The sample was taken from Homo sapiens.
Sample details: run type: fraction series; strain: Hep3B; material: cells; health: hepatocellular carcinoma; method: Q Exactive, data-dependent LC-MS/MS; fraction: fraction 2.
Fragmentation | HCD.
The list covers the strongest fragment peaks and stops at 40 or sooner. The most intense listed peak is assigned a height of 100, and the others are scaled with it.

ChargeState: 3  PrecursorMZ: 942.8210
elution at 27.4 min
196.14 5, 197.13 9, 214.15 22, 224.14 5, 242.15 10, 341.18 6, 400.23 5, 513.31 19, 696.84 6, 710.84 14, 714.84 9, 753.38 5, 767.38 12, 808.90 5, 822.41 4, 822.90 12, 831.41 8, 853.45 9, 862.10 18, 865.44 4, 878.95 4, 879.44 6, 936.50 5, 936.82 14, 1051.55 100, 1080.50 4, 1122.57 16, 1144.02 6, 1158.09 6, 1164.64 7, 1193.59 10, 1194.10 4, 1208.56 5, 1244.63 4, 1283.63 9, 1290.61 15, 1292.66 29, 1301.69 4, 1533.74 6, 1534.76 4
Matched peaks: y3 (400.23); y4 (513.31); y7 (853.45); y9 (1051.55); y10 (1164.64); y11 (1301.69); y20++ (1122.57); y21++ (1158.09); y24++ (1292.66); y24+++ (862.10); b2 (242.15); b16++ (831.41); b2-H2O (224.14); b16-H2O++ (822.41); b16-NH3++ (822.90); b17-H2O++ (878.95); b17-NH3++ (879.44); a2 (214.15); precursor-NH3+++ (936.82); internal-PDK (341.18)
Plausible peptides: {"QLPTAAPDKTEVTGDHIPTPQDLPQR as its M+1 isotope": "90%"}
Modifications: none | Molecular formula: C122H197N35O42 | Calculated mass: 2824.4355 Da | Share of listed intensity explained: 69% | Bond coverage: 9 of 25 | Species: Homo sapiens | Order not shown by the fragments: Q1-L2, P3-A5, P7-D15, P18-T19, P20-D22, P24-R26